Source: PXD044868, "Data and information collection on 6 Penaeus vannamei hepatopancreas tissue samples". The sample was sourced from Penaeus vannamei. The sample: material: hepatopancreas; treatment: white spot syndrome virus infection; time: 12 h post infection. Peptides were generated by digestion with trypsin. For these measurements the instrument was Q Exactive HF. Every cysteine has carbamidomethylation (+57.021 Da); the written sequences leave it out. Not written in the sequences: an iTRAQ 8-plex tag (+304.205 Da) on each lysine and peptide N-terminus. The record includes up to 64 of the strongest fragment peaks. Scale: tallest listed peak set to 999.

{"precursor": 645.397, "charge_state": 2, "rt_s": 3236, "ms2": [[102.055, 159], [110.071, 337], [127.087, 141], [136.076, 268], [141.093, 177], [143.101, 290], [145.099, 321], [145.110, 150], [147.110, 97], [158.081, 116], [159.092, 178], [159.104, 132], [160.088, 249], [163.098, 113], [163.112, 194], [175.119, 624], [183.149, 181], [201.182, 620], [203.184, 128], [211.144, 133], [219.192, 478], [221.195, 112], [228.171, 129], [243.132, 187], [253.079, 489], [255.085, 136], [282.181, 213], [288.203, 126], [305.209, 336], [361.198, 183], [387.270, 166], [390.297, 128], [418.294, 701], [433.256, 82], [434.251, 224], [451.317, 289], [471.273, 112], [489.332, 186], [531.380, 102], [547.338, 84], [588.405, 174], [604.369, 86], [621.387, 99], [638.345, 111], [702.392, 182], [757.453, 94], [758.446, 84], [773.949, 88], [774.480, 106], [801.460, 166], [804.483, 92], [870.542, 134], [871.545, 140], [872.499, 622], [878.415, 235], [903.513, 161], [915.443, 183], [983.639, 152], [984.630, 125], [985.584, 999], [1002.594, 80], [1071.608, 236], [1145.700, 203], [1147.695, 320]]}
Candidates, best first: {"LAVWEVIR": "99%"}
Mods: only the fixed ones; Chemical formula: C54[13C]7H100N15[15N]O14; Calculated mass: 1288.7810 Da; Explained intensity: 27%; Bond coverage: 7 of 7; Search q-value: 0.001; Protein's organism: Penaeus vannamei; Precursor neutral mass: 1288.779 Da; Peptide ends: one end was not made by the enzyme
Peak assignments:
102.055	imm. E
159.092	imm. W
175.119	y1
288.203	y2
387.270	y3
390.297	a1
418.294	b1
489.332	b2
588.405	b3
702.392	y5
774.480	b4
801.460	y6
872.499	y7
903.513	b5
1002.594	b6